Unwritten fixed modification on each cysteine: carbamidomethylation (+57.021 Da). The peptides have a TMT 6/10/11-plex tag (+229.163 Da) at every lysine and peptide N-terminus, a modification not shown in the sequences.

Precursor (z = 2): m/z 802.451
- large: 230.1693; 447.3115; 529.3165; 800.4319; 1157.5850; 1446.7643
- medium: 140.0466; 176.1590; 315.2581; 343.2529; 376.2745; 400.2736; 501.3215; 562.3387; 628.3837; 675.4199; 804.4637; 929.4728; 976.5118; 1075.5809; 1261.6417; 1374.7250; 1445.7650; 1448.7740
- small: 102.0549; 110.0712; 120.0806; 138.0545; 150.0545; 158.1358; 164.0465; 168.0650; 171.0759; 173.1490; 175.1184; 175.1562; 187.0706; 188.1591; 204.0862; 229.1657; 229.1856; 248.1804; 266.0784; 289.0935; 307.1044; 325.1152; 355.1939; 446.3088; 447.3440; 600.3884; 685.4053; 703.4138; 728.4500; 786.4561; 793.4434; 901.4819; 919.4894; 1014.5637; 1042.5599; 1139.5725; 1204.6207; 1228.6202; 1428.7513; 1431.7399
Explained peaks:
- y1 +K, 376.2745
- y2 +A, 447.3115
- y3 +D, 562.3387
- y4 +I, 675.4199
- y5 +E, 804.4637
- y6 +D, 919.4894
- y7 +G, 976.5118
- y8 +V, 1075.5809
- y9 +E, 1204.6207
- y10 +G, 1261.6417
- b1 +L, 343.2529
- b2 +G, 400.2736
- b3 +E, 529.3165
- b4 +V, 628.3837
- b5 +G, 685.4053
- b6 +D, 800.4319
- b7 +E, 929.4728
- b8 +I, 1042.5599
- b9 +D, 1157.5850
- b10 +A, 1228.6202
- y5-H2O, 786.4561
- y6-H2O, 901.4819
- b9-H2O, 1139.5725
- a1, 315.2581
- a3, 501.3215
- a4, 600.3884
- a8, 1014.5637
- prec-H2O++, 793.4434
- int. GE, 187.0706
- Imm-E, 102.0549
- intact tag, 230.1693
Possible peptides:
  LGEVGDEIDAK | firm, 99%
Protein: Bcl-2 homologous antagonist/killer (NEMVEDRAFT_v1g196260, A7RF38)
Residues: 83-93
Organism: Nematostella vectensis
Residues whose order the peaks leave open: none

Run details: Origin (species): Nematostella vectensis. The sample: material: decellularized mesoglea (extracellular matrix). Digested with trypsin. Source instrument: Q Exactive.